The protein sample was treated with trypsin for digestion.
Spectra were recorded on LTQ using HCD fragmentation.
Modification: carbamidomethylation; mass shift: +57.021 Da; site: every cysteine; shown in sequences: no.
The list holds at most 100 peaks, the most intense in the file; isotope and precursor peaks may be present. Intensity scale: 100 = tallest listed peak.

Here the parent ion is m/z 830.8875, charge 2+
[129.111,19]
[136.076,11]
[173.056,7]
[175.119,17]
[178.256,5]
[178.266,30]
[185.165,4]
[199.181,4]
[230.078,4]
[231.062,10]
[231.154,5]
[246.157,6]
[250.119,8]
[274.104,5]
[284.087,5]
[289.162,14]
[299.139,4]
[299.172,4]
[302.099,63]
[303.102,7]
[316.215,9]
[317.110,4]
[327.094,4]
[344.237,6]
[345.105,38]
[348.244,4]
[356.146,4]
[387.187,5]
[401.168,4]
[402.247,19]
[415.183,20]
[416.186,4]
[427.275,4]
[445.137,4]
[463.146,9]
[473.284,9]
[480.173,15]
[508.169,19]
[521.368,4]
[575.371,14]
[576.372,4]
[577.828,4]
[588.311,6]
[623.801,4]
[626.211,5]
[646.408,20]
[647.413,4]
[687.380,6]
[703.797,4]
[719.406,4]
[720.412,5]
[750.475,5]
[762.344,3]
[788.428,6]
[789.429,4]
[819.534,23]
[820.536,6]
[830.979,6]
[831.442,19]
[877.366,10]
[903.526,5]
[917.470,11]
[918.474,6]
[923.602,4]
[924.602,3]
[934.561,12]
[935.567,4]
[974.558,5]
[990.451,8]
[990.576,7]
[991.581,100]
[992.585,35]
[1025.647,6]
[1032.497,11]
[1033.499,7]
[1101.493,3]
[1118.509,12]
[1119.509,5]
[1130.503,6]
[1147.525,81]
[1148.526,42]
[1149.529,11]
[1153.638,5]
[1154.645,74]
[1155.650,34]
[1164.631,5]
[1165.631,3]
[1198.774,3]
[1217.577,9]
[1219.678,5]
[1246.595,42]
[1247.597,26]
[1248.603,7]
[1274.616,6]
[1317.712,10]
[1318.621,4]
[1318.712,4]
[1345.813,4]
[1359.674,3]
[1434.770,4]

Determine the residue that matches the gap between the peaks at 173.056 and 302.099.
A gap of 129.043 fits glutamate (E), residue mass 129.043.

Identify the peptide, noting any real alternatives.
1) DGEIVN[Deamidated]DETVDQVAR: 99%

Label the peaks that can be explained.
173.056 b2, 175.119 y1, 246.157 y2, 274.104 a3, 284.087 b3-H2O, 299.172 internal QVA, 302.099 b3, 303.102 b3 13C, 387.187 a4, 415.183 b4, 416.186 b4 13C, 473.284 y4, 588.311 y5, 623.801 y11^2, 687.380 y6, 788.428 y7, 789.429 y7 13C, 917.470 y8, 918.474 y8 13C, 1032.497 y9, 1033.499 y9 13C, 1130.503 y10-NH3, 1147.525 y10, 1148.526 y10 13C, 1149.529 y10 13C2, 1246.595 y11, 1247.597 y11 13C, 1248.603 y11 13C2, 1359.674 y12

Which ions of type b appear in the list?
b2, b3 and b4.

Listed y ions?
y1, y2, y4, y5, y6, y7, y8, y9, y10, y11 and y12.

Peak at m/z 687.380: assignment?
m/z 687.380, ion y6, the last 6 residues (VDQVAR), charge 1+.

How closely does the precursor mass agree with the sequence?
The calculated value is m/z 830.8867, and the resulting error is +1.0 ppm.